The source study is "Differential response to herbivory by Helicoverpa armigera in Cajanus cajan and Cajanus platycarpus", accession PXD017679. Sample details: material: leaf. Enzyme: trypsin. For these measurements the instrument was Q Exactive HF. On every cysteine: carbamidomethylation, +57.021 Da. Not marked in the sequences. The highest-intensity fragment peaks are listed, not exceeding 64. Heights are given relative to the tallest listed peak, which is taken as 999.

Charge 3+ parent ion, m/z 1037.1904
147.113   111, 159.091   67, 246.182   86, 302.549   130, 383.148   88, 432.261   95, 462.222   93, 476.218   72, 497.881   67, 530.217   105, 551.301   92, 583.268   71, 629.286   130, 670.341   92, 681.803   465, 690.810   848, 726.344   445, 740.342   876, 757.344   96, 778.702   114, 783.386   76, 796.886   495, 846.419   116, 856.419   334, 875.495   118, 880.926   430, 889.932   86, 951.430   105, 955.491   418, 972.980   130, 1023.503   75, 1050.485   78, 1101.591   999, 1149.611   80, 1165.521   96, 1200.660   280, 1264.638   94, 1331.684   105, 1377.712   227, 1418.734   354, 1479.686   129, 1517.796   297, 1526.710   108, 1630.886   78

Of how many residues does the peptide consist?
29 residues in total.

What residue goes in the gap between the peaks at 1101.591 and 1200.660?
A gap of 99.069 fits valine (V), residue mass 99.068.

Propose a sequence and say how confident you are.
MGGHFVQGHVDGTGVIVSMVPEKDSLWVK (very strong)

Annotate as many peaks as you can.
147.113 y1; 246.182 y2; 432.261 y3; 875.495 y7; 1101.591 y9; 551.301 y9^2; 1200.660 y10; 1418.734 y12; 1517.796 y13; 1630.886 y14; 955.491 y26^3; 383.148 b4; 530.217 b5; 629.286 b6; 757.344 b7; 951.430 b9; 476.218 b9^2; 1050.485 b10; 1165.521 b11; 583.268 b11^2; 690.810 b14^2; 1479.686 b15; 740.342 b15^2; 796.886 b16^2; 846.419 b17^2; 889.932 b18^2; 681.803 b14-H2O^2; 880.926 b18-H2O^2; 670.341 PEKDSL internal; 159.091 imm W